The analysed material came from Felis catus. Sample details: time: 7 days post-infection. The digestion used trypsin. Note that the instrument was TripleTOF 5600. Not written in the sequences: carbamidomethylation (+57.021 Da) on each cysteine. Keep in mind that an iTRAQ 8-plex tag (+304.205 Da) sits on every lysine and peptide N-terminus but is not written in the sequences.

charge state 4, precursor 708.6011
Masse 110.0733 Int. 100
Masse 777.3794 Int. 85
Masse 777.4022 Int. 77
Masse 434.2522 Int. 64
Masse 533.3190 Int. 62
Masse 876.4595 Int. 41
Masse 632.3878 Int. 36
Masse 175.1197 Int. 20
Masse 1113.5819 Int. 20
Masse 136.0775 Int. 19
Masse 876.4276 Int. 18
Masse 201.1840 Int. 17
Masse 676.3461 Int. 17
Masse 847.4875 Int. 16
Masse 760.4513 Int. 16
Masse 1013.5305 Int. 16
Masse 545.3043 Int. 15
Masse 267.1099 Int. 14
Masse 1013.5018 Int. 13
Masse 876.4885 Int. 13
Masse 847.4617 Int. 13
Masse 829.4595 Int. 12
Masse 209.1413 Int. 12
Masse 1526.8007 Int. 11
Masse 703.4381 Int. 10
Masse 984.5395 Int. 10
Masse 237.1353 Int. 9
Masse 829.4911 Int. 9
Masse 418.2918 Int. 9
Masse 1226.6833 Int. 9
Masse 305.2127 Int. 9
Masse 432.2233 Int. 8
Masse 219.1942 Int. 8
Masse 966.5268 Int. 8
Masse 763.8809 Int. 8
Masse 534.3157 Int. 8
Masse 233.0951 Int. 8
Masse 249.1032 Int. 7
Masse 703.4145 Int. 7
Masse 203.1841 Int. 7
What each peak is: 110.0733 (Imm-H); 777.4022 (y6); 434.2522 (b1); 533.3190 (b2); 876.4595 (y7); 632.3878 (b3); 175.1197 (y1); 1113.5819 (b8); 136.0775 (Imm-Y); 676.3461 (y5); 847.4875 (b6); 760.4513 (b5); 1013.5305 (y8); 545.3043 (y4); 267.1099 (int(HE)); 829.4595 (b6-H2O); 209.1413 (int(HV-CO)); 1526.8007 (b12); 703.4381 (b4); 984.5395 (b7); 237.1353 (int(HV)); 1226.6833 (b9); 305.2127 (whole tag); 432.2233 (y3); 966.5268 (b7-H2O); 763.8809 (b12 2+); 233.0951 (int(TM))
Peptide call: EVVAGSHELGQDYEHVTMLQER
Posterior probability: 99%
Elemental formula: C114[13C]7H191N34[15N]O41S
Cleavages seen: 17 of 21
Protein: Spectrin beta chain (SPTBN1, A0ABI7VRP5)
Taxon: Felis catus
Precursor neutral mass: 2830.375 Da